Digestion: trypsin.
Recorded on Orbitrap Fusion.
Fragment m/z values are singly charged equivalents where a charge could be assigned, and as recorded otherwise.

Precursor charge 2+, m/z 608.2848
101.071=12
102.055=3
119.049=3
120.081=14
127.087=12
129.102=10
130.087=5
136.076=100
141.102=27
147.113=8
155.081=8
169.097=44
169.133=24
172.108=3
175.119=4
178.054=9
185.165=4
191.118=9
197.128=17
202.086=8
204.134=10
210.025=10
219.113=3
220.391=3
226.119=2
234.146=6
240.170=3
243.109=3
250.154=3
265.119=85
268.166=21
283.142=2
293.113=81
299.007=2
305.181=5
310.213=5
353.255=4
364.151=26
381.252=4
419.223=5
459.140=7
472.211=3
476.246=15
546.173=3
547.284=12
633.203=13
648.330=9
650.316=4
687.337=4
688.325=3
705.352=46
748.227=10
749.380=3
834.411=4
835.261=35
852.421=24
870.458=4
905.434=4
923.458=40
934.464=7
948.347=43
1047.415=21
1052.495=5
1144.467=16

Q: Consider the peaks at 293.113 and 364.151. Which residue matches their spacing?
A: The step is 71.038; alanine (A) has residue mass 71.037 and matches it.

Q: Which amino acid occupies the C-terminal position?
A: K (lysine).

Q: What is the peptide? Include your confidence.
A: YEAFGTAGNASK
Estimated probability: 99%
Alternative assignments: none in contention

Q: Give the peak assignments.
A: 102.055 [immonium E], 120.081 [immonium F], 129.102 [y1-18], 130.087 [y1-17], 136.076 [immonium Y], 147.113 [y1], 191.118 [int AF-28], 219.113 [int AF], 234.146 [y2], 243.109 [int AGN], 265.119 [a2], 293.113 [b2], 305.181 [y3], 364.151 [b3], 419.223 [y4], 476.246 [y5], 547.284 [y6], 648.330 [y7], 687.337 [y8-18], 688.325 [y8-17], 705.352 [y8], 834.411 [y9-18], 852.421 [y9], 923.458 [y10], 1052.495 [y11]

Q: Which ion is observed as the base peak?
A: The ion immonium Y accounts for m/z 136.076: the immonium ion of tyrosine.

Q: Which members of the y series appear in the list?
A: y1, y2, y3, y4, y5, y6, y7, y8, y9, y10 and y11.